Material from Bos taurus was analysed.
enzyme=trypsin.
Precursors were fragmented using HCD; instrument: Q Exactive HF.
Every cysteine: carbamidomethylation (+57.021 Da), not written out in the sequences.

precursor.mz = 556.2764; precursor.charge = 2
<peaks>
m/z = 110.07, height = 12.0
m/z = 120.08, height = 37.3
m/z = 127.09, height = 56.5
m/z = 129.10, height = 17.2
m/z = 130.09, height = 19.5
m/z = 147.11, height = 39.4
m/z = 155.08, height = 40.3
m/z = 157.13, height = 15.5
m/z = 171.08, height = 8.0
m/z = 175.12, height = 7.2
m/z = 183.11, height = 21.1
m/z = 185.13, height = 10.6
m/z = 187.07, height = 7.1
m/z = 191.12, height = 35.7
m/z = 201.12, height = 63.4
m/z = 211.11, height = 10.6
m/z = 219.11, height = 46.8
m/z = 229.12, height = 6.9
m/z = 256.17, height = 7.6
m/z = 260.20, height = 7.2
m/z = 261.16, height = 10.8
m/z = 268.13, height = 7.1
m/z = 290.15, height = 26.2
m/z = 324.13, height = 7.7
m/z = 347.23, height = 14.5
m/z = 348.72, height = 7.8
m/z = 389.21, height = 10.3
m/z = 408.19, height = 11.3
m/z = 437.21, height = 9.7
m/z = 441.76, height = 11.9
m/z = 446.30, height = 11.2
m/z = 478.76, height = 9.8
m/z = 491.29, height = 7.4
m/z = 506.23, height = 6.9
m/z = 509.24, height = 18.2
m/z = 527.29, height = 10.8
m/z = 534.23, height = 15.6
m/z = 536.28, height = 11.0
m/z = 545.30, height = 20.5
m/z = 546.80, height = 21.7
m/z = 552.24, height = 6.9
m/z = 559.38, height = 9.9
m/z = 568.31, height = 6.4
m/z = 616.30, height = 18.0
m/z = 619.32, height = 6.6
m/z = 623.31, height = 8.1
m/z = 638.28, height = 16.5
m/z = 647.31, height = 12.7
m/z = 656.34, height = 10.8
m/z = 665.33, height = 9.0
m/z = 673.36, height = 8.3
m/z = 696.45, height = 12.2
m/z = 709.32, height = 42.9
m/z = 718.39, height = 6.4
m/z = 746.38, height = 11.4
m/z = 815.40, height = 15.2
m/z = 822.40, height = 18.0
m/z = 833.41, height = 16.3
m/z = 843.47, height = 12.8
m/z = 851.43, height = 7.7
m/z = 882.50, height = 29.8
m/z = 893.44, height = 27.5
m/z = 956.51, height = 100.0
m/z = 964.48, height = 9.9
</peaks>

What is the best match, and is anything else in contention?
FAALAETCTK
ID confidence: 99%
Other possibilities: none

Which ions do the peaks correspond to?
219.11 b2; 709.32 y6; 147.11 y1; 120.08 immonium F; 191.12 a2; 893.44 y8; 290.15 b3; 130.09 y1-NH3; 509.24 y4; 822.40 y7; 129.10 y1-H2O; 638.28 y5; 408.19 y3; 964.48 y9; 256.17 int(AAL)
Another precursor seems to contribute: EVGEHLVSIK (2+), giving 229.12 b2; 260.20 y2; 347.23 y3; 446.30 y4; 552.24 b5; 559.38 y5; 665.33 b6; 882.50 y8